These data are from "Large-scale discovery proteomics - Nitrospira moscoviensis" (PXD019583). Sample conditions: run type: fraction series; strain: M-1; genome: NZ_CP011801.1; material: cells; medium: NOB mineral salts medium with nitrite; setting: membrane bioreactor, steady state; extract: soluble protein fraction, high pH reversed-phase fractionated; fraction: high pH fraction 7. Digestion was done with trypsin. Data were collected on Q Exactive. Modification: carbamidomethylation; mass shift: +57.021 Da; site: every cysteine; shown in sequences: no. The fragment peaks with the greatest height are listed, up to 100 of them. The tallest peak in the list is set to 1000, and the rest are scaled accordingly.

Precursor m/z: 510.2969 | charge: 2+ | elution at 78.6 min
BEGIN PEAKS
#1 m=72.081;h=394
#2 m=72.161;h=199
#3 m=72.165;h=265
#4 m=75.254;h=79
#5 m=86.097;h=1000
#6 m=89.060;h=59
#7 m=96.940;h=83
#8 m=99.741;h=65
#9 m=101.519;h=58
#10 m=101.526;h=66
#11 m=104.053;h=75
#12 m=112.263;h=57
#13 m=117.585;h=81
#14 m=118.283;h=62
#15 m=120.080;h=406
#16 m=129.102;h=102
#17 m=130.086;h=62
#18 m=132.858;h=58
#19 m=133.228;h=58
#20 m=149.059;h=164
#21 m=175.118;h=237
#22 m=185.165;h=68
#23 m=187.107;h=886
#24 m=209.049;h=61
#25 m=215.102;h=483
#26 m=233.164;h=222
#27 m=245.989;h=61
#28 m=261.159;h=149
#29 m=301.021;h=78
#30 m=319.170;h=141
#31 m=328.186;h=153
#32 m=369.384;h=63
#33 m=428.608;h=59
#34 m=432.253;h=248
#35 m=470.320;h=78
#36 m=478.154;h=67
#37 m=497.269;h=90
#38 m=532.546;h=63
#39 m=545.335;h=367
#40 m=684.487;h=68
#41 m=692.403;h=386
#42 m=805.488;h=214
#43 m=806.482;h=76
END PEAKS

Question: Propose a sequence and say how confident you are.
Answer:
1. DVLFILGSR (99%)

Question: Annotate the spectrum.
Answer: 72.081 = immonium V | 86.097 = immonium L/I | 120.080 = immonium F | 175.118 = y1 | 187.107 = a2 | 215.102 = b2 | 233.164 = int(LF-CO) | 261.159 = int(LF) | 319.170 = y3 | 328.186 = b3 | 432.253 = y4 | 545.335 = y5 | 692.403 = y6 | 805.488 = y7

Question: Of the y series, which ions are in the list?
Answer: y1, y3, y4, y5, y6 and y7.